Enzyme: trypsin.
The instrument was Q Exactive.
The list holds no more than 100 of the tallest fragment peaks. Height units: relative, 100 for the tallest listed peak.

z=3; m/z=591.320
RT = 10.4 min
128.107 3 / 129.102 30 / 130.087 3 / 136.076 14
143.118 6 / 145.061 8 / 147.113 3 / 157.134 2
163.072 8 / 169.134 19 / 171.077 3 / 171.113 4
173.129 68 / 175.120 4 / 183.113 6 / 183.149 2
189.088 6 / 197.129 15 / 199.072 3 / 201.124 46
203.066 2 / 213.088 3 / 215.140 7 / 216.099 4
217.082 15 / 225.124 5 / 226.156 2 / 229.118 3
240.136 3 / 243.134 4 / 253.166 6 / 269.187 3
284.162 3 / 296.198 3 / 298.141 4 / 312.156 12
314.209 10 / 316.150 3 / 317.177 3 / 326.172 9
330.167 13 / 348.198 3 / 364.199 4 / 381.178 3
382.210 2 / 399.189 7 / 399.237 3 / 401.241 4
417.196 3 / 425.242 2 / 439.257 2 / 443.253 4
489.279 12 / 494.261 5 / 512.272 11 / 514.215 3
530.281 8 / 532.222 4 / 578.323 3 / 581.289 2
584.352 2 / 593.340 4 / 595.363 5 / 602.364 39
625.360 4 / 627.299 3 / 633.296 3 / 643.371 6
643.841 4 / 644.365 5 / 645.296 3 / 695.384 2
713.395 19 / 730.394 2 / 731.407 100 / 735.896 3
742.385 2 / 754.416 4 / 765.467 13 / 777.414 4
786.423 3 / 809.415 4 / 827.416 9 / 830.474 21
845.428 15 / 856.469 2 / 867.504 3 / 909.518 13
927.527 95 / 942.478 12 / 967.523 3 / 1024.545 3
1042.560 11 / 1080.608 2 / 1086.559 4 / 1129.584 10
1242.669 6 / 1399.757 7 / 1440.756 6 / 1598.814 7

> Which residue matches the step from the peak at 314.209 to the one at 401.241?
A residue mass of 87.032, that of serine (S), matches the observed gap of 87.032.

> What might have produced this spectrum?
SLLSELSDPVELRVAGS
Estimated probability: 0.99

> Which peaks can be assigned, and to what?
143.118 [internal VA-CO] | 145.061 [y2-H2O] | 163.072 [y2] | 169.134 [internal PV-CO] | 171.113 [internal VA] | 173.129 [a2] | 183.113 [b2-H2O] | 189.088 [internal SE-CO] | 197.129 [internal PV] | 199.072 [internal SE-H2O] | 201.124 [b2] | 203.066 [internal SD] | 213.088 [internal DP] | 215.140 [internal EL-CO] | 216.099 [y3-H2O] | 217.082 [internal SE] | 225.124 [internal EL-H2O] | 229.118 [internal VE] | 243.134 [internal EL] | 296.198 [b3-H2O] | 298.141 [internal LSD-H2O] | 312.156 [internal DPV] | 314.209 [b3] | 316.150 [internal LSD] | 326.172 [internal PVE] | 330.167 [internal LSE] | 399.189 [internal SDPV] | 399.237 [internal ELR] | 401.241 [b4] | 417.196 [internal SELS] | 439.257 [internal PVEL] | 443.253 [internal LLSE] | 489.279 [y5] | 512.272 [b5-H2O] | 530.281 [b5] | 584.352 [y6-H2O] | 602.364 [y6] | 625.360 [b6-H2O] | 643.371 [b6] | 713.395 [y7-H2O] | 730.394 [b7] | 731.407 [y7] | 777.414 [y15-H2O++] | 786.423 [y15++] | 827.416 [b8-H2O] | 830.474 [y8] | 845.428 [b8] | 909.518 [y9-H2O] | 927.527 [y9] | 942.478 [b9] | 1024.545 [y10-H2O] | 1042.560 [y10] | 1129.584 [y11] | 1242.669 [y12]

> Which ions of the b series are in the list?
b2, b3, b4, b5, b6, b7, b8 and b9.